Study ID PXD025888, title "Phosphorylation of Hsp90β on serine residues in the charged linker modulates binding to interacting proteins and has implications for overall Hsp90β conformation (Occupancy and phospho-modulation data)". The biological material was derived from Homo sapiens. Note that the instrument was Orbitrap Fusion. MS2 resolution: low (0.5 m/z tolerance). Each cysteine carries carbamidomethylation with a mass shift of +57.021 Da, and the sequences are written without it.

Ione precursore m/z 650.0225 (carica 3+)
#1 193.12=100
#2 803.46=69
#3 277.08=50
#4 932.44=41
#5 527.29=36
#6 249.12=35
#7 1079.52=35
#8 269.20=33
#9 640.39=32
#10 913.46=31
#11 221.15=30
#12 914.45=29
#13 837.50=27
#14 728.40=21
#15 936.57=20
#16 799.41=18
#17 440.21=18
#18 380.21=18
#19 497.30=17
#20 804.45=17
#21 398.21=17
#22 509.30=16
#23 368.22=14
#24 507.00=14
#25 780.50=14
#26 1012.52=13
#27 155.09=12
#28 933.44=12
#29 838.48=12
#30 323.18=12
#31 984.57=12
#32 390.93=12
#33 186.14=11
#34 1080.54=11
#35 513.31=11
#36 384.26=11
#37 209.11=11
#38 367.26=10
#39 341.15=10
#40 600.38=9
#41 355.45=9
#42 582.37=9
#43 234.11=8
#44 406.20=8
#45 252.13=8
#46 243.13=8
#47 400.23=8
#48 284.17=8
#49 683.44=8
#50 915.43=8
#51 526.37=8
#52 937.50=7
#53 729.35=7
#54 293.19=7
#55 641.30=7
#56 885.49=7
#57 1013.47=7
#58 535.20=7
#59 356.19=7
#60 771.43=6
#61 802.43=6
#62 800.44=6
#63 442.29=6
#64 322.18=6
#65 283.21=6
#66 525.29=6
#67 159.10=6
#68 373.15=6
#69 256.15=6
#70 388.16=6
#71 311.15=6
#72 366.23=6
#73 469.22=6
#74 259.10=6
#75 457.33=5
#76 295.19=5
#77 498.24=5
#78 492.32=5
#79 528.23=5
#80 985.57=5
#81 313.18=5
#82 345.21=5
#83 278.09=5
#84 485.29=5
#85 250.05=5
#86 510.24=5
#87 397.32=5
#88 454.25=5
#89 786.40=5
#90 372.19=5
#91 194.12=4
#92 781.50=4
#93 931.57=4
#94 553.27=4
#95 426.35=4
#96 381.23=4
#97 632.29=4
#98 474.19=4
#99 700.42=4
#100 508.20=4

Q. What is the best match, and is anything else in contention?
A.
  R(+10.01)QFASQANVVGPWIQTK(+8.01) | 0.99

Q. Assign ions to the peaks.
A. 155.09 [y1], 159.10 [Imm-W], 193.12 [y3^2], 249.12 [y4^2], 256.15 [y2], 295.19 [b2], 366.23 [y3-H2O], 367.26 [y3-NH3], 384.26 [y3], 390.93 [y6^2], 400.23 [b7^2], 442.29 [b3], 457.33 [b8^2], 497.30 [y4], 498.24 [y4 13C], 507.00 [b9^2], 509.30 [y9-H2O^2], 513.31 [b4], 582.37 [b5-H2O], 600.38 [b5], 683.44 [y5], 728.40 [b6], 729.35 [b6 13C], 780.50 [y6], 799.41 [b7], 800.44 [b7 13C], 837.50 [y7], 838.48 [y7 13C], 913.46 [b8], 936.57 [y8], 937.50 [y8 13C], 1012.52 [b9], 1013.47 [b9 13C]